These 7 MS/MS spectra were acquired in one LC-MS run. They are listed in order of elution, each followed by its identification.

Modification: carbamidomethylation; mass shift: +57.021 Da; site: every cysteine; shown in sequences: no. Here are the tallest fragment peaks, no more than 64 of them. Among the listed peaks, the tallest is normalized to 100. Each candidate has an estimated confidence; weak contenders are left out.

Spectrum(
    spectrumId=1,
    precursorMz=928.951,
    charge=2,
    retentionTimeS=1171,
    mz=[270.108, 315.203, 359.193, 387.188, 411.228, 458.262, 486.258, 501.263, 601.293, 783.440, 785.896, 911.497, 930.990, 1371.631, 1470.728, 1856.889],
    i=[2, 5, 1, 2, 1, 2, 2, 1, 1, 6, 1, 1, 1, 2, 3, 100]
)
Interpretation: GTEVVDTDEQPGKADPAK, 0.90
Annotation: 270.108 -> b3-H2O, 315.203 -> y3, 359.193 -> a4, 387.188 -> b4, 458.262 -> a5, 486.258 -> b5, 501.263 -> y5, 601.293 -> b6, 783.440 -> y8, 911.497 -> y9, 1371.631 -> y13, 1470.728 -> y14, 1856.889 -> p

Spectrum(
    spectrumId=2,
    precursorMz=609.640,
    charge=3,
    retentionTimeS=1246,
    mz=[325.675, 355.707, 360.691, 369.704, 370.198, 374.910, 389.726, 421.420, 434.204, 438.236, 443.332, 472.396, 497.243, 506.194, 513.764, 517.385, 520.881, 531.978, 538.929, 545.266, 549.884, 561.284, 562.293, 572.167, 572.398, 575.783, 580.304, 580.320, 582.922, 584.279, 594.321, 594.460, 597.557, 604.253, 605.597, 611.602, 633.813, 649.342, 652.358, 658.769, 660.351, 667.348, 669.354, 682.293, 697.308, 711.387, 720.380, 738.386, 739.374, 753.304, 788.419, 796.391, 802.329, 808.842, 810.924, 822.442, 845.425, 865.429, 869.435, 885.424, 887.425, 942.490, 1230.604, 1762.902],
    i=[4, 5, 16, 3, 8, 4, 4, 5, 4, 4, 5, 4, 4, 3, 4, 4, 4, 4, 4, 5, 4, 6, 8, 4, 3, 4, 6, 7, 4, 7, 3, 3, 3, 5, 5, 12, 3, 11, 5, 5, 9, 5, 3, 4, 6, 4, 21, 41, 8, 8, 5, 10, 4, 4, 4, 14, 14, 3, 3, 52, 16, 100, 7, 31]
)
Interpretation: RPGTPASAM(ox)PGQVDEAVK, 0.90
Annotation: 360.691 -> b8-H2O(2+), 369.704 -> b8(2+), 434.204 -> b9-H2O(2+), 545.266 -> y10(2+), 561.284 -> y5, 580.320 -> b6, 584.279 -> b12(2+), 633.813 -> b13(2+), 649.342 -> b7-H2O, 660.351 -> y6, 667.348 -> b7, 720.380 -> b8-H2O, 738.386 -> b8, 788.419 -> y7, 845.425 -> y8, 885.424 -> b9, 942.490 -> y9

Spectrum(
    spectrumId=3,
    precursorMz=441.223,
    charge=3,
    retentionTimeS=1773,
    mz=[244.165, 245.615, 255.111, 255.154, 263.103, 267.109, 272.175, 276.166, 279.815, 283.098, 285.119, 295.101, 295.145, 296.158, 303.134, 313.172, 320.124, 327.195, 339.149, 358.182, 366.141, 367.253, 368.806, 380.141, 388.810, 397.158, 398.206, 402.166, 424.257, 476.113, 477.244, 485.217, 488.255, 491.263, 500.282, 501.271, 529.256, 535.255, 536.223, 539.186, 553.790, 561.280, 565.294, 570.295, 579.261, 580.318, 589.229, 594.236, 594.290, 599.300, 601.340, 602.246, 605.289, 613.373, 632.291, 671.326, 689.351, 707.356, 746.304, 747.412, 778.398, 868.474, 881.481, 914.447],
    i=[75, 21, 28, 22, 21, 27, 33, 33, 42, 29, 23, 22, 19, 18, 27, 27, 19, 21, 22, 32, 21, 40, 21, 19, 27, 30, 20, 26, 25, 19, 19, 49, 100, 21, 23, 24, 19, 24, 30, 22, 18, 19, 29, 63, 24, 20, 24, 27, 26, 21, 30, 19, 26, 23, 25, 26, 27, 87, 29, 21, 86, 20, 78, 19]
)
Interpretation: TNSQIAHEFFK, 0.99
Annotation: 285.119 -> b3-H2O, 303.134 -> b3, 501.271 -> y8-H2O(2+), 553.790 -> y9(2+), 570.295 -> y4, 689.351 -> y5-H2O, 707.356 -> y5, 778.398 -> y6

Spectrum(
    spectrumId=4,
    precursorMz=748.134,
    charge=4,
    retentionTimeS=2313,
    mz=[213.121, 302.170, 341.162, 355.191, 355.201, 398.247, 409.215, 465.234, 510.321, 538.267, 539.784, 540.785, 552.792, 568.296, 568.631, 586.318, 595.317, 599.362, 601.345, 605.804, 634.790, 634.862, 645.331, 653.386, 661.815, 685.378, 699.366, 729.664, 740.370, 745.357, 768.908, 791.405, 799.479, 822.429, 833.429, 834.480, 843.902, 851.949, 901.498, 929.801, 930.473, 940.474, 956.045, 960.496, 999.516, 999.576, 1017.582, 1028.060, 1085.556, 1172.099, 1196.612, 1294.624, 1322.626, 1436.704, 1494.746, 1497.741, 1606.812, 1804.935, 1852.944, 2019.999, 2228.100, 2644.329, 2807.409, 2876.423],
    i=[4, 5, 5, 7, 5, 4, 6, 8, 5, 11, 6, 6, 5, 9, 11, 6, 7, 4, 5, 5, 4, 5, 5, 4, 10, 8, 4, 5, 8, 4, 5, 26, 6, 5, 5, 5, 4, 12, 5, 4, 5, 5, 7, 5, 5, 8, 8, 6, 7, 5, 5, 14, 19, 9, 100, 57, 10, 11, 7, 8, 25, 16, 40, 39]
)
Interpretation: IAYTSLLHADTTPIGLGAEHHATEAMIR, 0.90
Annotation: 302.170 -> int TSL, 465.234 -> int YTSL, 568.296 -> y16(3+), 568.631 -> y16(3+)+i, 661.815 -> y12(2+), 768.908 -> b15-H2O(2+), 791.405 -> y7, 851.949 -> y16(2+), 1085.556 -> b10, 1322.626 -> y12, 2019.999 -> y19, 2228.100 -> y21, 2876.423 -> y27

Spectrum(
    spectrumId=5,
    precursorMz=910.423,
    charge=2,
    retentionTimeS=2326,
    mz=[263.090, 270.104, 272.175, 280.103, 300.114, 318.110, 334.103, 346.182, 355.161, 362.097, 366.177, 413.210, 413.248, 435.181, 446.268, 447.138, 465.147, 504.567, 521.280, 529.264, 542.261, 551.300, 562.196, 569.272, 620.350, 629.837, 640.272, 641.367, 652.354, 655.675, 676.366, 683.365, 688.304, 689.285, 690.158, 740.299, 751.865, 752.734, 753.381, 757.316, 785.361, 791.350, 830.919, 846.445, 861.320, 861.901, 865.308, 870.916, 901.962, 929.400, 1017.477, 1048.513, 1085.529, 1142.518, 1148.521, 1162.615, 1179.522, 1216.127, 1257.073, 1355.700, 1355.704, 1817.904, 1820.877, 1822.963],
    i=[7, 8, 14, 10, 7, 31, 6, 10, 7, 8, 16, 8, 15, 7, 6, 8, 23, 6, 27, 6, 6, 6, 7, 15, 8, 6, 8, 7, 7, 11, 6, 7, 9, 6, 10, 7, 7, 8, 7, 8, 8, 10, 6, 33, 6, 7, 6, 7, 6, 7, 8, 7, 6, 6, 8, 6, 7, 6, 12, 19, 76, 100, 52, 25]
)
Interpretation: MDAM(ox)PPSDLPEVAFAGR, 0.90
Annotation: 318.110 -> b3, 447.138 -> b4-H2O, 465.147 -> b4, 521.280 -> y5, 529.264 -> y10-NH3(2+), 562.196 -> b5, 620.350 -> y6, 629.837 -> y12(2+), 751.865 -> y14(2+), 846.445 -> y8, 861.320 -> b8, 1355.700 -> y13

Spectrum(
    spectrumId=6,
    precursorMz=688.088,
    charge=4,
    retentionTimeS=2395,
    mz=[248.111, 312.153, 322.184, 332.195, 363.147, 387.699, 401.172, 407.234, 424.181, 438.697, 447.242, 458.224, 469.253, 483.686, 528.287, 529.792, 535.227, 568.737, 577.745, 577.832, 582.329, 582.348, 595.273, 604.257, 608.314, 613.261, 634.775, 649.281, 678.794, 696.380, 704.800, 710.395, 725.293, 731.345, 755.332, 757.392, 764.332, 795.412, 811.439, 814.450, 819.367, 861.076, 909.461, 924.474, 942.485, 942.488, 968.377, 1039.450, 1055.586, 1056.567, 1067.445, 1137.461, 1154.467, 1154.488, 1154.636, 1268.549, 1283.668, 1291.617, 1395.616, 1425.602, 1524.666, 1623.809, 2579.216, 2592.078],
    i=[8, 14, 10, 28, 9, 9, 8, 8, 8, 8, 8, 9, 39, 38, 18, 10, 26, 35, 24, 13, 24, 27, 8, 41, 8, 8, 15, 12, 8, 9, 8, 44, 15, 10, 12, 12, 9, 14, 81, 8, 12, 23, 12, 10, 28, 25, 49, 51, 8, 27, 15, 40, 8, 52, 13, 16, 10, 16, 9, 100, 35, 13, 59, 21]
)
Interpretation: GIPVDM(ox)HEGEGVSAAEVIMTQLHAGGK, 0.90
Annotation: 312.153 -> int PVD, 332.195 -> y4, 469.253 -> y5, 528.287 -> y10(2+), 577.832 -> y11(2+), 582.329 -> y6, 710.395 -> y7, 725.293 -> int PVDM(ox)HE, 811.439 -> y8, 924.474 -> y9-H2O, 942.485 -> y9, 1055.586 -> y10, 1154.636 -> y11, 1283.668 -> y12, 1395.616 -> b14, 2579.216 -> y25

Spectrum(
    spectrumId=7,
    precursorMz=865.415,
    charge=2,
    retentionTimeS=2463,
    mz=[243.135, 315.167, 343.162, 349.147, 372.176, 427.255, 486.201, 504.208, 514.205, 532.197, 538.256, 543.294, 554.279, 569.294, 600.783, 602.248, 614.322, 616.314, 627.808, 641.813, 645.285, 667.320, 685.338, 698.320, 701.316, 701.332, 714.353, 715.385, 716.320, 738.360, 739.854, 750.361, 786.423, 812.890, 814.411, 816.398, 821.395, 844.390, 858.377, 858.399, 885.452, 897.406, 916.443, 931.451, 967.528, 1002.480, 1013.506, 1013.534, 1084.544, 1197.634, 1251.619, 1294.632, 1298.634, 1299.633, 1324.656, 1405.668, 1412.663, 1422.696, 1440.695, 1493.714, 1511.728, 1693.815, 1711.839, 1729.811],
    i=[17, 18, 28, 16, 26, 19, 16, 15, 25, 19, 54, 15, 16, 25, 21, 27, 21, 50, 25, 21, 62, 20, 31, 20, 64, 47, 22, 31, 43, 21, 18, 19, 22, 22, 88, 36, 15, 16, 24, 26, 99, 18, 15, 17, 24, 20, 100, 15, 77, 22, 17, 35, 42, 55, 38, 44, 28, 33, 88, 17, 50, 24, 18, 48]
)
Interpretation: ELECLAQAIYYEAR via the M+1 peak, 0.90
Annotation: 243.135 -> b2, 372.176 -> b3, 514.205 -> b4-H2O, 532.197 -> b4, 538.256 -> y4, 645.285 -> b5, 698.320 -> b6-H2O, 701.332 -> y5, 716.320 -> b6, 814.411 -> y6, 816.398 -> a7, 844.390 -> b7, 885.452 -> y7, 897.406 -> b8-H2O, 1013.506 -> y8, 1084.544 -> y9, 1197.634 -> y10

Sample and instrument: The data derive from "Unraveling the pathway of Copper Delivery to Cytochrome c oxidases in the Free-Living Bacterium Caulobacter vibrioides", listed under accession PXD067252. This one is from Caulobacter vibrioides NA1000. Conditions of this sample: strain: NA1000; material: whole cells. Digestion protease: trypsin. Instrument = timsTOF Pro.